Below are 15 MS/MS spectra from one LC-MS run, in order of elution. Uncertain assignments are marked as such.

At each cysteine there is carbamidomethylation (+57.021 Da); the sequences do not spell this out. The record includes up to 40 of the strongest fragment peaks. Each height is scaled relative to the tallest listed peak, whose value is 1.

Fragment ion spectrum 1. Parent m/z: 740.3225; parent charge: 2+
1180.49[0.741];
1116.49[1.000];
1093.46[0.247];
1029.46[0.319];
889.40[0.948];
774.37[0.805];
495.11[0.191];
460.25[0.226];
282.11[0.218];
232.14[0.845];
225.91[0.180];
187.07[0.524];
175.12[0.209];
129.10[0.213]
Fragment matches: {"y1": 175.12, "y2": 232.14, "y4": 460.25, "y7": 774.37, "y8": 889.40, "y10": 1093.46, "y11": 1180.49, "b2": 187.07, "y10-CH4SO": 1029.46, "y11-CH4SO": 1116.49}
Peptide: DAISGM(+15.99)N(+0.98)GQELDGR
Posterior probability: 0.99
Competing matches: n/a
PTMs: oxidation on M6 and deamidation on N7
Theoretical neutral mass: 1478.6307 Da
Precursor error: -0.2 ppm

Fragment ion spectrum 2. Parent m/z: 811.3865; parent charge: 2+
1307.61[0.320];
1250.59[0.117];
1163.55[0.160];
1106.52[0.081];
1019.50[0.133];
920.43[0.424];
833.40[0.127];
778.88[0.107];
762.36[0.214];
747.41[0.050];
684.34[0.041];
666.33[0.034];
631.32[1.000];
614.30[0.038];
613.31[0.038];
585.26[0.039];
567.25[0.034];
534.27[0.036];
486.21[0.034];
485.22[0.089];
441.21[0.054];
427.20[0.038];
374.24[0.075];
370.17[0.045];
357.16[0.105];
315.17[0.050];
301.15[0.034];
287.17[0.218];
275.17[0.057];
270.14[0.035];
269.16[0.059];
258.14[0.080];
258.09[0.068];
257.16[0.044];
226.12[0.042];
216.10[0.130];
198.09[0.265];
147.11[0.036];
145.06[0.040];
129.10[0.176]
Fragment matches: {"y1": 147.11, "y2": 275.17, "y3": 374.24, "y4": 534.27, "y5": 631.32, "y6": 762.36, "y7": 833.40, "y8": 920.43, "y9": 1019.50, "y10": 1106.52, "y11": 1163.55, "y12": 1250.59, "y13": 1307.61, "b3": 216.10, "b4": 315.17, "y1-H2O": 129.10, "y2-H2O": 257.16, "y2-NH3": 258.14, "y5-NH3": 614.30, "b3-H2O": 198.09, "b6-H2O": 441.21, "b8-H2O": 585.26, "b9-H2O": 684.34, "a4": 287.17, "int(SG)": 145.06, "int(PC)": 258.09, "int(SGVG)": 301.15, "int(PCV)": 357.16, "int(PCVQ)": 485.22}
Peptide: ASGVGSGSVSAMPCVQK
Posterior probability: 0.99
Competing matches: n/a
PTMs: only the fixed ones
Theoretical neutral mass: 1620.7600 Da
Precursor error: -0.9 ppm
Organism: Solanum lycopersicum
Termini: one end was not made by the enzyme

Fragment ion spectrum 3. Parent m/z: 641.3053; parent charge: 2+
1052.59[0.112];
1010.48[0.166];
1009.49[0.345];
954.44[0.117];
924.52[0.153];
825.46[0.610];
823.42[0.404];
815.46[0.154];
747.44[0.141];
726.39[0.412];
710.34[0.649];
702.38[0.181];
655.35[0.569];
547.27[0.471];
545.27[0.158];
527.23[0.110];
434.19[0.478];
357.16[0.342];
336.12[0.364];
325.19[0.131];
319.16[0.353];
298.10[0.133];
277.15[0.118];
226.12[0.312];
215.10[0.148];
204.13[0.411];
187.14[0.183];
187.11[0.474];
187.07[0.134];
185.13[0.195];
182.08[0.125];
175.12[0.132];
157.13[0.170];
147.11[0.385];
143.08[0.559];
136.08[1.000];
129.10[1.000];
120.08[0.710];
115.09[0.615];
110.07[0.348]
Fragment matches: {"y1": 147.11, "y2": 204.13, "y3": 319.16, "y4": 434.19, "y5": 547.27, "y6": 710.34, "y7": 823.42, "y9": 1009.49, "b2": 143.08, "y1-H2O": 129.10, "y2-NH3": 187.11, "a2": 115.09, "int(EG)": 187.07, "int(LY)": 277.15, "Y immonium": 136.08}
Peptide: AAEGELYIDDGK at M+1
Posterior probability: 0.99
Competing matches: n/a
PTMs: none
Theoretical neutral mass: 1279.5932 Da
Organism: Solanum lycopersicum

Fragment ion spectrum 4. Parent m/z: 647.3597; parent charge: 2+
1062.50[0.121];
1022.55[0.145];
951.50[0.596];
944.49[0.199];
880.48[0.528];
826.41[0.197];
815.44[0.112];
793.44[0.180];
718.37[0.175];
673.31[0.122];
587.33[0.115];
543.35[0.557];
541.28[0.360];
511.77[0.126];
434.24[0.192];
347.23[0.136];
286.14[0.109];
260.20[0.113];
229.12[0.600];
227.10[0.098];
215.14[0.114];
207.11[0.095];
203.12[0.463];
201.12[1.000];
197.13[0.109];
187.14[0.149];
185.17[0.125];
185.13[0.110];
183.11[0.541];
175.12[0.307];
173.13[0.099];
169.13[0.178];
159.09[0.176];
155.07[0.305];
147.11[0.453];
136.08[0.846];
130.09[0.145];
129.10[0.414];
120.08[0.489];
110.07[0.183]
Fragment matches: {"y1": 147.11, "y2": 260.20, "y3": 347.23, "y5": 543.35, "y7": 793.44, "y8": 880.48, "y9": 951.50, "b2": 229.12, "y1-H2O": 129.10, "y1-NH3": 130.09, "a2": 201.12, "int(PV-CO)": 169.13, "int(LA)": 185.13, "int(PV)": 197.13, "Y immonium": 136.08}
Peptide: EVLASSYPVSLK at M+1
Posterior probability: 0.99
Competing matches: n/a
PTMs: none
Theoretical neutral mass: 1291.7024 Da
Organism: Solanum lycopersicum

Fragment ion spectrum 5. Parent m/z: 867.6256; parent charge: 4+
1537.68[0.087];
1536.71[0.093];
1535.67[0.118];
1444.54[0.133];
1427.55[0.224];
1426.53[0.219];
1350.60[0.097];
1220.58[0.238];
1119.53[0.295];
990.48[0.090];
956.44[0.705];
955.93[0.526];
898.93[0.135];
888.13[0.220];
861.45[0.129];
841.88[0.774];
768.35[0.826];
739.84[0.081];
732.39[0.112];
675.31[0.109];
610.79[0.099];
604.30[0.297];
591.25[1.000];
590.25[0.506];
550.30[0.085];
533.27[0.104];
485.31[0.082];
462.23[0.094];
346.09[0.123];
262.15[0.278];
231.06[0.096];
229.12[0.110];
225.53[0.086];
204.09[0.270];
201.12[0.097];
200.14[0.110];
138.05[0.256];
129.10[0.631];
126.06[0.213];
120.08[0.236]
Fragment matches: {"y2": 262.15, "y4": 462.23, "y5": 533.27, "y6": 604.30, "y7": 732.39, "y8": 861.45, "y9": 990.48, "y10": 1119.53, "y11": 1220.58, "y11(2+)": 610.79, "y12(2+)": 675.31, "y13(2+)": 739.84, "y14": 1535.67, "y14(2+)": 768.35, "y15(2+)": 841.88, "y17(2+)": 955.93, "b14": 1444.54, "b6-H2O": 550.30, "b14-H2O": 1426.53, "int(AK)": 200.14, "int(DI-CO)": 201.12, "int(DI)": 229.12, "int(DD)": 231.06, "int(DDD)": 346.09, "F immonium": 120.08, "y17(2+) isotope": 956.44, "b14-H2O isotope": 1427.55}
Peptide: EAAKPAADDDDN(+0.98)DDIDLFGEETEEEKAAAESR
Posterior probability: 0.70
Competing matches: EAAKPAADDDDNDDIDLFGEETEEEKAAAESR at M+1 (prob. 0.20)
A deamidated peptide is hard to tell from a heavier isotope of the unmodified one.
Organism: Solanum lycopersicum

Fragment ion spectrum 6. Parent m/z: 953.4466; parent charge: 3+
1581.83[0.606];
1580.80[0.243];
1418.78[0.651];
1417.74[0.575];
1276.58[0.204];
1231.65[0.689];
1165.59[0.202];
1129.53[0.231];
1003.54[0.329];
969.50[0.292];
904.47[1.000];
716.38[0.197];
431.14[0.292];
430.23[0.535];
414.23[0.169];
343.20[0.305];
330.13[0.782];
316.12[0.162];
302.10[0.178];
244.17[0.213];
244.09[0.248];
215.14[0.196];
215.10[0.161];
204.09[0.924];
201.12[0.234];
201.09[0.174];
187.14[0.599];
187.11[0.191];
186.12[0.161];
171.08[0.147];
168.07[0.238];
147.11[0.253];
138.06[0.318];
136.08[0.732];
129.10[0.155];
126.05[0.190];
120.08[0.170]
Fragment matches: {"y1": 147.11, "y2": 244.17, "y9": 904.47, "y10": 1003.54, "y12": 1231.65, "y14": 1417.74, "y15": 1580.80, "b2": 215.10, "b3": 330.13, "y1-H2O": 129.10, "a2": 187.11, "int(GK)": 186.12, "int(AE)": 201.09, "int(VT)": 201.12, "int(EN)": 244.09, "int(DAE)": 316.12, "int(DDAE)": 431.14, "F immonium": 120.08, "Y immonium": 136.08}
Peptide: VDDAEFEENEVYSVDIVTSTGEGKPK at M+1
Posterior probability: 0.85
Competing matches: none of these (prob. 0.15)
PTMs: none
Theoretical neutral mass: 2856.3189 Da
Organism: Solanum lycopersicum

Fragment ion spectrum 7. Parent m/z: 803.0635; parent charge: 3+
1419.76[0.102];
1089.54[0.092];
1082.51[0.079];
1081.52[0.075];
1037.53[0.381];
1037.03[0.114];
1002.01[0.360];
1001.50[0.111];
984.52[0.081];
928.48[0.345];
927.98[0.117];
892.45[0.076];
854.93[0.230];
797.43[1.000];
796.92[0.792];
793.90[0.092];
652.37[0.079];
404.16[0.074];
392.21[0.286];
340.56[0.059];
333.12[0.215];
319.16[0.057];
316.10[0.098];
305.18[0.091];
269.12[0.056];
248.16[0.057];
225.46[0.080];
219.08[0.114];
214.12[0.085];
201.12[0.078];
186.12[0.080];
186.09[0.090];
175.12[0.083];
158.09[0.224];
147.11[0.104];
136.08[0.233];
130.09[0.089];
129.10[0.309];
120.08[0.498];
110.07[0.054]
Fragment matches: {"y1": 147.11, "y2": 248.16, "y3": 305.18, "y4": 392.21, "y6": 652.37, "y14(2+)": 796.92, "y16(2+)": 927.98, "y17(2+)": 1001.50, "y18(2+)": 1037.03, "b2": 186.09, "b3": 333.12, "b4": 404.16, "y1-H2O": 129.10, "y1-NH3": 130.09, "b3-CH4SO": 269.12, "b3-NH3": 316.10, "a2": 158.09, "int(IS)": 201.12, "int(AM(+15.99))": 219.08, "F immonium": 120.08, "y14(2+) isotope": 797.43, "y16(2+) isotope": 928.48, "y17(2+) isotope": 1002.01, "y18(2+) isotope": 1037.53}
Peptide: NAM(+15.99)AFFDPSRPQDFIFISGTK at M+2
Posterior probability: 0.80
Competing matches: NAM(+15.99)AFFDPSRPQ(+0.98)DFIFISGTK at M+1 (prob. 0.20)
A deamidated peptide is hard to tell from a heavier isotope of the unmodified one.
Organism: Solanum lycopersicum

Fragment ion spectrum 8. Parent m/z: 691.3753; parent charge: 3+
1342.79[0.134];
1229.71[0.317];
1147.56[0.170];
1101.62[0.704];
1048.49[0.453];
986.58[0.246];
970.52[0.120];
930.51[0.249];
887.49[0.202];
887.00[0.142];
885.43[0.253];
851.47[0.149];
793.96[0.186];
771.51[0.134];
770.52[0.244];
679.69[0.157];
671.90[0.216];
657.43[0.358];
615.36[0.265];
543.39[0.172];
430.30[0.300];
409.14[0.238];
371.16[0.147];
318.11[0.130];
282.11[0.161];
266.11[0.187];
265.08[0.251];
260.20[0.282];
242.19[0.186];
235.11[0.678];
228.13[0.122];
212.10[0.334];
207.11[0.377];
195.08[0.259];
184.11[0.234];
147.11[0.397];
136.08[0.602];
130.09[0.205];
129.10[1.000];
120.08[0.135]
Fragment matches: {"y1": 147.11, "y2": 260.20, "y4": 430.30, "y5": 543.39, "y6": 657.43, "y7": 770.52, "y9": 986.58, "y10": 1101.62, "y11": 1229.71, "y11(2+)": 615.36, "y12": 1342.79, "y12(2+)": 671.90, "y14(2+)": 793.96, "y15(2+)": 851.47, "y16(2+)": 887.00, "y17(2+)": 930.51, "b2": 212.10, "y1-H2O": 129.10, "y1-NH3": 130.09, "y2-H2O": 242.19, "b2-NH3": 195.08, "b3-NH3": 282.11, "a2": 184.11, "int(LN)": 228.13, "int(ADM)": 318.11, "int(PSAD)": 371.16, "y16(2+) isotope": 887.49}
Peptide: NPSADMLLKDSELNLGLIK at M+1
Posterior probability: 0.99
Competing matches: n/a
PTMs: none
Theoretical neutral mass: 2070.1031 Da
Organism: Solanum lycopersicum

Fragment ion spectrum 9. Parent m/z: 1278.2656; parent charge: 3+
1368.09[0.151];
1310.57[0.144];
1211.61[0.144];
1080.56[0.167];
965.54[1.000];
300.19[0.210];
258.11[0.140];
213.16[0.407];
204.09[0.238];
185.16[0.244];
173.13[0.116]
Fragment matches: {"y8": 965.54, "y9": 1080.56, "y10": 1211.61, "b2": 213.16, "b3": 300.19, "a2": 185.16, "int(EQ)": 258.11}
Peptide: LVSLSEQELVDCDTTENQGCNGGLMDPAFDFIKK at M+2
Posterior probability: 0.50
Competing matches: LVSLSEQELVDCDTTENQGCN(+0.98)GGLMDPAFDFIKK at M+1 (prob. 0.10); none of these (prob. 0.40)
A deamidated peptide is hard to tell from a heavier isotope of the unmodified one.

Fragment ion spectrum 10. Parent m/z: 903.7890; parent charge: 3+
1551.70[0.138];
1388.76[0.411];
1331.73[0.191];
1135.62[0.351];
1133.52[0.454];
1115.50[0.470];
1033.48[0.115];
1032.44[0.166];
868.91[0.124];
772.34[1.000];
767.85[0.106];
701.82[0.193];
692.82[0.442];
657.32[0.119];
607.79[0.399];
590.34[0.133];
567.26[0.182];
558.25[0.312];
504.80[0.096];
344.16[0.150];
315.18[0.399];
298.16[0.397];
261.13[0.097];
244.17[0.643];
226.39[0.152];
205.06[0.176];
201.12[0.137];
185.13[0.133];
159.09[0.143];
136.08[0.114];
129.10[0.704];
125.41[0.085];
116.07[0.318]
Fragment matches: {"y1": 116.07, "y2": 244.17, "b6": 657.32, "b7": 772.34, "b9": 1032.44, "b10": 1133.52, "b10(2+)": 567.26, "b14": 1551.70, "b10-H2O": 1115.50, "b10-H2O(2+)": 558.25, "b11-H2O(2+)": 607.79, "b13-H2O(2+)": 701.82, "b14-NH3(2+)": 767.85, "int(IA)": 185.13, "int(TV)": 201.12, "int(PY)": 261.13, "int(WK)": 315.18, "Y immonium": 136.08, "W immonium": 159.09}
Peptide: RPASNMDPYTVTSMIAETTIVWKP at M+1
Posterior probability: 0.90
Competing matches: n/a
PTMs: none
Theoretical neutral mass: 2707.3350 Da
Organism: Solanum lycopersicum

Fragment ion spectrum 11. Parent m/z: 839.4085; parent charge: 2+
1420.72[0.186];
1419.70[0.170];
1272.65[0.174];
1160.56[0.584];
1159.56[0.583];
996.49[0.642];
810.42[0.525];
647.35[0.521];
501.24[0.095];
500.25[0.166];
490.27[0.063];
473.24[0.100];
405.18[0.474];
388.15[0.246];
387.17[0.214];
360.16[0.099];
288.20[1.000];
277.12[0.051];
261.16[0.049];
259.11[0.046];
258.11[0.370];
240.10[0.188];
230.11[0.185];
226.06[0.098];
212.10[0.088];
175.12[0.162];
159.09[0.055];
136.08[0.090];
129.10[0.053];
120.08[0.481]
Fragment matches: {"y1": 175.12, "y2": 288.20, "y5": 647.35, "y6": 810.42, "y7": 996.49, "y8": 1159.56, "y9": 1272.65, "y10": 1419.70, "b2": 258.11, "b3": 405.18, "b2-H2O": 240.10, "b3-H2O": 387.17, "b3-NH3": 388.15, "b4-H2O": 500.25, "b4-NH3": 501.24, "a2": 230.11, "int(EF-H2O)": 259.11, "int(FL)": 261.16, "int(EF)": 277.12, "int(PFD)": 360.16, "int(PFDL)": 473.24, "F immonium": 120.08, "Y immonium": 136.08, "W immonium": 159.09, "y8 isotope": 1160.56, "y10 isotope": 1420.72}
Peptide: QEFLYWYPFDLR at M+1
Posterior probability: 0.99
Competing matches: n/a
PTMs: none
Theoretical neutral mass: 1675.8035 Da
Organism: Solanum lycopersicum

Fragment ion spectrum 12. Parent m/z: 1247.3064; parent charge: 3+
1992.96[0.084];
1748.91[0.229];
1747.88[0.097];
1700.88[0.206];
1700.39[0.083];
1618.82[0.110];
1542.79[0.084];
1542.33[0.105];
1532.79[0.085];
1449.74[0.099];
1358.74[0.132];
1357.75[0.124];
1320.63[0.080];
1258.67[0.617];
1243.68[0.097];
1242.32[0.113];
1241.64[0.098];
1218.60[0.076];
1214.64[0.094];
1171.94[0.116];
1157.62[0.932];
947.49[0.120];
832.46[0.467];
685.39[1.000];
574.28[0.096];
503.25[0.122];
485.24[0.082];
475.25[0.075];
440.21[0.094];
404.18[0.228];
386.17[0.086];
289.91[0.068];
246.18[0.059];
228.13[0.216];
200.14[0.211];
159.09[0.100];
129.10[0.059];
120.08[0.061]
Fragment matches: {"y2": 246.18, "y4": 475.25, "y6": 685.39, "y7": 832.46, "y8": 947.49, "y10": 1157.62, "y11": 1258.67, "y12": 1357.75, "y15": 1618.82, "y19": 1992.96, "b5": 404.18, "b6": 503.25, "b7": 574.28, "b14": 1214.64, "b18": 1747.88, "y1-H2O": 129.10, "b5-H2O": 386.17, "b6-H2O": 485.24, "precursor-NH3(3+)": 1241.64, "int(LN-CO)": 200.14, "int(LN)": 228.13, "int(PLND)": 440.21, "F immonium": 120.08, "W immonium": 159.09, "y12 isotope": 1358.74}
Peptide: SSSAAVATKPSGGLFSWITGDTSSSVTPLDFPLNDVK
Posterior probability: 0.90
Competing matches: n/a
PTMs: none
Theoretical neutral mass: 3738.8629 Da
Precursor error: +9.2 ppm
Organism: Solanum lycopersicum
Termini: one end was not made by the enzyme

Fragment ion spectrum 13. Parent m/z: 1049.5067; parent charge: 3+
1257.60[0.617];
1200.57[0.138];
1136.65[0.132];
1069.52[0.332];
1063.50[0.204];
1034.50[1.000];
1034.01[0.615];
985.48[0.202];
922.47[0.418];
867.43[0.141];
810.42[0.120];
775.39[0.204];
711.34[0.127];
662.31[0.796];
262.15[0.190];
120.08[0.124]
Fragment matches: {"y2": 262.15, "y6": 662.31, "y7": 775.39, "y8": 922.47, "y10": 1200.57, "y11": 1257.60, "y18(2+)": 985.48, "b10": 1063.50, "F immonium": 120.08}
Peptide: EVTSEAGFEIP(+15.99)PPGQYAVGMFFLPTSDSR at M+1
Posterior probability: 0.50
Competing matches: EVTSEAGFEIPPP(+15.99)GQYAVGMFFLPTSDSR at M+1 (prob. 0.35); none of these (prob. 0.15)
The doubt is over which residue is modified.
Organism: Solanum lycopersicum

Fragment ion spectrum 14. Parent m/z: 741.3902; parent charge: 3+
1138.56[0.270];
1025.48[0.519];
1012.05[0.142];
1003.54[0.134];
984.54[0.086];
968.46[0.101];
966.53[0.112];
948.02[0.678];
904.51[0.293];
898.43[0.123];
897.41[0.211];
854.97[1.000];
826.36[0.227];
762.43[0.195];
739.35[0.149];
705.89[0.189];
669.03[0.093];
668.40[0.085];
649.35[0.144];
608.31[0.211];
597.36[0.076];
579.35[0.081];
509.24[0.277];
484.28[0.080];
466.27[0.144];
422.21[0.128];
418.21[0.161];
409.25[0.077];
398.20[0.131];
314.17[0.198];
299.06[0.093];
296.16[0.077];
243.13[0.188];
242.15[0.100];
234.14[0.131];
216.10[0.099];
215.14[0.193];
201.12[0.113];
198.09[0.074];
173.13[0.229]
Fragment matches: {"y2": 234.14, "y4": 422.21, "y5": 509.24, "y6": 608.31, "y7": 739.35, "y9": 897.41, "y10": 968.46, "y11": 1025.48, "y12": 1138.56, "b2": 243.13, "b3": 314.17, "b5": 484.28, "b6": 597.36, "b7": 668.40, "b10": 984.54, "b3-H2O": 296.16, "b4-H2O": 409.25, "b5-H2O": 466.27, "b6-H2O": 579.35, "b10-H2O": 966.53, "a2": 215.14, "int(TV-CO)": 173.13, "int(SQ-H2O)": 198.09, "int(TV)": 201.12, "int(SQ)": 216.10, "int(ALG)": 242.15}
Peptide: ELALGLASQTVLGAASMVSGMSK at M+1
Posterior probability: 0.99
Competing matches: n/a
PTMs: none
Theoretical neutral mass: 2220.1494 Da
Organism: Solanum lycopersicum

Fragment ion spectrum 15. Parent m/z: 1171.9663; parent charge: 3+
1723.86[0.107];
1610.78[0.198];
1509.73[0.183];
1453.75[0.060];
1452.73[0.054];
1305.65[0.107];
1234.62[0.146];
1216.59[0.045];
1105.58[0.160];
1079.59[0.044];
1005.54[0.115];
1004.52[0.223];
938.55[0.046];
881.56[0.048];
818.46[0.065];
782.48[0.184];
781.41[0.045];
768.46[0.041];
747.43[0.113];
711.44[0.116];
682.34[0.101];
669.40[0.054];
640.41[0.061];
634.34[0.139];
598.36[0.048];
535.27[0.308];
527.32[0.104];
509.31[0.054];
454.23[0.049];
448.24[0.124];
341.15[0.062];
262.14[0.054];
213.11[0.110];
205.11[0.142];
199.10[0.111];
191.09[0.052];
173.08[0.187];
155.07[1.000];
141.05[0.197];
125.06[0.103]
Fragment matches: {"y2": 262.14, "y4": 448.24, "y5": 535.27, "y6": 634.34, "y7": 747.43, "y8": 818.46, "y10": 1004.52, "y11": 1105.58, "y12": 1234.62, "y13": 1305.65, "y14": 1452.73, "y15": 1509.73, "y16": 1610.78, "y17": 1723.86, "b5": 527.32, "b6": 640.41, "b7": 711.44, "b8": 782.48, "b9": 881.56, "y12-H2O": 1216.59, "b5-H2O": 509.31, "int(PEN)": 341.15, "int(PENL)": 454.23, "int(PENLVE)": 682.34, "y14 isotope": 1453.75}
Peptide: IIQTALAAVGAPENLVEVITGFAETGEALVSSVDK at M+1
Posterior probability: 0.98
Competing matches: n/a
PTMs: none
Theoretical neutral mass: 3511.8661 Da
Organism: Solanum lycopersicum

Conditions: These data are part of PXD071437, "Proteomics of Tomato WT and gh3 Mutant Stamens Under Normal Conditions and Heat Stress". Species sampled: Solanum lycopersicum. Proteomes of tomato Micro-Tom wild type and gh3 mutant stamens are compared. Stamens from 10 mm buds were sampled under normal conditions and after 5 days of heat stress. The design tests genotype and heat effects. Conditions of this sample: strain: Micro-Tom; material: stamens from 10 mm floral buds. The protease here was trypsin. The peptides were measured on Q Exactive.